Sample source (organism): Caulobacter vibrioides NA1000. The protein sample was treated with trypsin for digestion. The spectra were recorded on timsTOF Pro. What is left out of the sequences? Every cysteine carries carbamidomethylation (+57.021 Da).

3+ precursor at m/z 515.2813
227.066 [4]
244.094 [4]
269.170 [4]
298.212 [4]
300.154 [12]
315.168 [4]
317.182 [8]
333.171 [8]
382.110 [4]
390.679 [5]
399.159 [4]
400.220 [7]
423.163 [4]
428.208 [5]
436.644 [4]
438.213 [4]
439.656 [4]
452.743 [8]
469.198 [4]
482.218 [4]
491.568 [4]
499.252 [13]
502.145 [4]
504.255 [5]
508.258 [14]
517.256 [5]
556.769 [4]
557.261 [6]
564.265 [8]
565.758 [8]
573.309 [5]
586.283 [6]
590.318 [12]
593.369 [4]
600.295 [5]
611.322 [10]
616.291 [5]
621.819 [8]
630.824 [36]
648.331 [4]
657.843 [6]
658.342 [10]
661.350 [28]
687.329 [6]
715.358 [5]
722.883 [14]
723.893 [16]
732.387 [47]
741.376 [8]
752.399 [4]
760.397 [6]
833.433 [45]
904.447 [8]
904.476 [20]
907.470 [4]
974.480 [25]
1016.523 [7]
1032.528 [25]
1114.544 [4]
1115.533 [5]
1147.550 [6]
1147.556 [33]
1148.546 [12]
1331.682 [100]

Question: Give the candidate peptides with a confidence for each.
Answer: VLALDQATAAEKDAK, 0.99

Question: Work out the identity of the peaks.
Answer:
ion	m/z
y13	1331.682
y7	732.387
y8	833.433
y12++	630.824
y11	1147.556
y6	661.350
y10	1032.528
y9	904.476
y14++	722.883
y10-NH3++	508.258
internal-ALD	300.154
y5	590.318
y12-H2O++	621.819
y9++	452.743
internal-AAEK	400.220
y7-NH3	715.358
internal-DQ	244.094
y3-H2O	315.168
internal-LAL	298.212

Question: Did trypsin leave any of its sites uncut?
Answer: 1 in total, after K12.

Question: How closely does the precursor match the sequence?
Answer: With a calculated m/z of 515.2824, the error comes to -2.1 ppm.

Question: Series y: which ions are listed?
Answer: y5, y6, y7, y8, y9, y10, y11, y12, y13 and y14.

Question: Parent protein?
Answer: Pilus assembly protein CpaB (cpaB, A0A0H3CC71), residues 213 to 227.